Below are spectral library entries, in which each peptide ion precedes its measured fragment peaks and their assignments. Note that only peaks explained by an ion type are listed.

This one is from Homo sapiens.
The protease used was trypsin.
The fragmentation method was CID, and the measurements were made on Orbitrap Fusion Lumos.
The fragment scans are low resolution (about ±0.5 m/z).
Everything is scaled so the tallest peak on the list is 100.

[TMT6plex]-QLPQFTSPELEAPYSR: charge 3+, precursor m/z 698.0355
358.3	5.6 [b1]
422.5	16.1 [b5++]
471.4	22.1 [b2]
522.3	58.1 [y4]
523.3	22.6 [y4 13C]
531.6	100.0 [y9++]
575.1	24.3 [y10++]
593.4	39.2 [y5]
594.4	19.5 [y5 13C]
620.6	3.2 [b9-H2O++]
629.7	11.1 [b9++]
686.4	53.5 [b10++]
722.4	20.9 [y6]
723.4	12.1 [y6 13C]
750.8	43.0 [b11++]
785.9	15.7 [b12++]
835.5	6.1 [y7]
843.6	11.1 [b5]
944.6	20.1 [b6]
1014.6	3.3 [b7-NH3]
1031.7	40.3 [b7]
1061.6	38.7 [y9]
1148.7	5.5 [y10]
Confidence in the match: high

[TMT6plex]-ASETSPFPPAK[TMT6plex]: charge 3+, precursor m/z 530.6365
272.7	5.2 [y3++]
321.3	100.0 [y4++]
376.3	2.2 [y1]
392.7	3.2 [b6-H2O++]
401.7	5.0 [b6++]
443.3	11.5 [y6++]
447.4	2.5 [y2]
475.3	8.4 [b7++]
523.8	8.1 [b8++]
544.4	10.9 [y3]
641.5	9.5 [y4]
705.4	7.4 [b5]
949.5	37.3 [b7]
950.5	6.0 [b7 13C]
Confidence in the match: high

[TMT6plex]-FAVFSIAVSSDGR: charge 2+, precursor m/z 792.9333
232.2	20.0 [y2]
349.3	14.1 [a1]
377.3	33.2 [b1]
420.3	8.0 [a2]
448.3	57.3 [b2]
504.3	4.7 [y5-NH3]
519.4	11.0 [a3]
521.3	13.6 [y5]
547.4	59.2 [b3]
620.4	13.6 [y6]
621.6	6.6 [y6 13C]
666.5	5.0 [a4]
691.4	26.2 [y7]
694.5	37.0 [b4]
763.5	13.8 [b5-H2O]
781.4	30.1 [b5]
784.0	39.3 [parent-H2O++]
804.5	10.9 [y8]
866.7	6.0 [a6]
876.6	22.3 [b6-H2O]
891.6	37.4 [y9]
894.6	25.0 [b6]
895.5	4.8 [b6 13C]
965.7	47.2 [b7]
966.7	5.0 [b7 13C]
1038.7	85.9 [y10]
1064.7	43.3 [b8]
1065.6	5.2 [b8 13C]
1137.7	47.0 [y11]
1151.8	13.8 [b9]
1208.7	63.0 [y12]
1220.7	5.8 [b10-H2O]
1335.8	7.0 [b11-H2O]
1353.8	100.0 [b11]
1410.7	5.3 [b12]
Confidence in the match: high

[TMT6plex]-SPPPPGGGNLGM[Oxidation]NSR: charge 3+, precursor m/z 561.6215
256.2	13.2 [b3++]
289.2	3.2 [a1]
304.7	9.3 [b4++]
317.3	6.4 [b1]
376.3	14.5 [y3]
377.2	4.5 [y3 13C]
410.2	7.3 [b7++]
414.2	4.8 [b2]
438.8	8.5 [b8++]
461.4	2.9 [y9++]
495.9	15.1 [b9++]
538.6	9.8 [y11++]
552.5	100.0 [b10++]
555.8	18.4 [parent-H2O+++]
580.4	47.1 [y5]
581.4	3.7 [y5 13C]
676.4	2.9 [y6-NH3]
693.4	5.2 [y6]
876.5	3.4 [b8]
978.5	4.2 [y10]
1075.6	9.0 [y11]
Confidence in the match: high